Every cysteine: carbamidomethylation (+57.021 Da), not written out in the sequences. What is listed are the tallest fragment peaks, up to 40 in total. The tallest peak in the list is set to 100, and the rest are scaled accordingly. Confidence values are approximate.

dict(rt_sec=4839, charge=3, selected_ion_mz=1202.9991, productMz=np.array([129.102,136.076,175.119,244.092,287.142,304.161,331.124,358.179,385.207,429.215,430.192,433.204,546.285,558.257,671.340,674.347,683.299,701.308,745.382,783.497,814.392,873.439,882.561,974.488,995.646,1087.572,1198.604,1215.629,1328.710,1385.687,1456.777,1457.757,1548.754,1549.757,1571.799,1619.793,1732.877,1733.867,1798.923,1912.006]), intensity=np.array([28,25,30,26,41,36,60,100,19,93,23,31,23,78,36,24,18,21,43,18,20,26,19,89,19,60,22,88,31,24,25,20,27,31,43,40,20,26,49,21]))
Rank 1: SDQVN(+0.98)GVLVLSLLDKIIGAVDQIQLTQAQLEER (confidence 99%)
Chemical formula: C157H268N42O54; Share of listed intensity explained: 56%; Protein: Caveolae-associated protein 1 (CAVIN1, Q6NZI2); Protein's organism: Homo sapiens; Precursor neutral mass: 3605.975 Da; Order taken from the database: S1-Q3, N5-V7, V9-I16, G18-V20
Fragment assignments: 974.49 y(8), 1215.63 y(10), 331.12 b(3), 1087.57 y(9), 1798.92 y(16), 745.38 y(6), 1571.80 y(13), 304.16 y(2), 433.20 y(3), 1328.71 y(11), 175.12 y(1), 873.44 y(7), 244.09 int DQ, 1456.78 y(12), 674.35 y(5), 430.19 b(4), 546.29 y(4), 1198.60 y(10)-NH3, 701.31 b(7), 1912.01 y(17), 814.39 b(8), 385.21 int N(+0.98)GVL, 683.30 b(7)-H2O

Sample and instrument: Sample species: Homo sapiens. Sample details: clinical group: histologically normal; time: fetal; material: heart; extract: basic reversed-phase peptide fractionation; method: basic reversed-phase fractionation, LTQ Orbitrap Elite; fraction: 16. The proteins underwent trypsin digestion. Fragmentation type: HCD.